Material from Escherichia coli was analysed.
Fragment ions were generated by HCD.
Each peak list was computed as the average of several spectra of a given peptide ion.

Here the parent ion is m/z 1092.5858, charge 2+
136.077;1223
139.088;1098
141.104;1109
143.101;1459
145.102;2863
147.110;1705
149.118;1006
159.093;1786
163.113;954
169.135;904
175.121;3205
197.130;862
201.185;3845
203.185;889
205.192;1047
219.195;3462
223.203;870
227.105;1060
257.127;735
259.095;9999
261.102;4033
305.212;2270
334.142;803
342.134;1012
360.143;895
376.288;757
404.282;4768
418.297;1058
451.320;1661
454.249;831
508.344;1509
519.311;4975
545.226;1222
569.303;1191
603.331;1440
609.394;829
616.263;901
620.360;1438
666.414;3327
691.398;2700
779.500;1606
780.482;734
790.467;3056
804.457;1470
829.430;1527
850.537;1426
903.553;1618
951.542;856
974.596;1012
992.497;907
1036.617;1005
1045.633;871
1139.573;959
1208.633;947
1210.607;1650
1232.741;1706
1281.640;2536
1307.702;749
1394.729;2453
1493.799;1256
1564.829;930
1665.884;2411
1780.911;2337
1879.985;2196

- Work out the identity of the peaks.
  175.12 is y1, 603.33 is y4, 829.43 is y6, 992.50 is y7, 1139.57 is y8, 1210.61 is y9, 1281.64 is y10, 1394.73 is y11, 1493.80 is y12, 1564.83 is y13, 1665.88 is y14, 1780.91 is y15, 404.28 is b1, 519.31 is b2, 620.36 is b3, 691.40 is b4, 790.47 is b5, 903.55 is b6, 974.60 is b7, 1045.63 is b8, 376.29 is a1, 227.11 is int. PE, 136.08 is imm. Y, 159.09 is imm. W, 305.21 is tag ion

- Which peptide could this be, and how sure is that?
  (itraq8)-VDTAVIAAFYPEWLER [99%]

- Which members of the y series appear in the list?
  y1, y4, y6, y7, y8, y9, y10, y11, y12, y13, y14 and y15.

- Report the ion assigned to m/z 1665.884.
  mz=1665.884; ion=y14; description=the last 14 residues (TAVIAAFYPEWLER), charge 1+